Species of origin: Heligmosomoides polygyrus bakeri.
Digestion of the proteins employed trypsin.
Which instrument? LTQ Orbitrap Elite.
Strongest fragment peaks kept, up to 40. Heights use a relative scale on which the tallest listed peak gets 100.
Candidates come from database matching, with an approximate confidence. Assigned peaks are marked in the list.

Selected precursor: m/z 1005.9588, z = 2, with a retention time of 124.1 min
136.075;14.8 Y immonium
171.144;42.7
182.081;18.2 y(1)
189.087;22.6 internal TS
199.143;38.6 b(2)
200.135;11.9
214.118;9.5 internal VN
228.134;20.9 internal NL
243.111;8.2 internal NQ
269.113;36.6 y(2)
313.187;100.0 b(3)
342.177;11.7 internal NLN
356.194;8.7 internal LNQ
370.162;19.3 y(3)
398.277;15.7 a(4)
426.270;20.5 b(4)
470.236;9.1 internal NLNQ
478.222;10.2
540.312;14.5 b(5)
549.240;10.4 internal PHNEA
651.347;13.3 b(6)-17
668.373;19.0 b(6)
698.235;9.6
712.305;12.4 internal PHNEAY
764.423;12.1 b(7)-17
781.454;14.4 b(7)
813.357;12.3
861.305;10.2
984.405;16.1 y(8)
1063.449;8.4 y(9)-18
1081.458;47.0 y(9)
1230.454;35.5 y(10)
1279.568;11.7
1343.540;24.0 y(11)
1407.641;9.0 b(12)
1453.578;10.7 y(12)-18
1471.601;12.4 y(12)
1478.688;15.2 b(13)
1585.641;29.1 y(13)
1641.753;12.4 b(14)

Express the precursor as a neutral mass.
From (m/z − 1.00728) × 2 we get 2009.903 Da.

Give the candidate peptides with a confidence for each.
VVNLNQLC(+45.99)PHNEAYTSY, probability 0.99

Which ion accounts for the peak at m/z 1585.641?
Assignment for m/z 1585.641: y(13), i.e. the last 13 residues (NQLCPHNEAYTSY), charge 1+.

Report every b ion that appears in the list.
b2, b3, b4, b5, b6, b7, b12, b13 and b14.

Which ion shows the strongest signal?
Assignment for m/z 313.187: b(3), i.e. the first 3 residues (VVN), charge 1+.

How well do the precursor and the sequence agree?
From the calculated m/z, 1005.9560, an error of +2.7 ppm follows.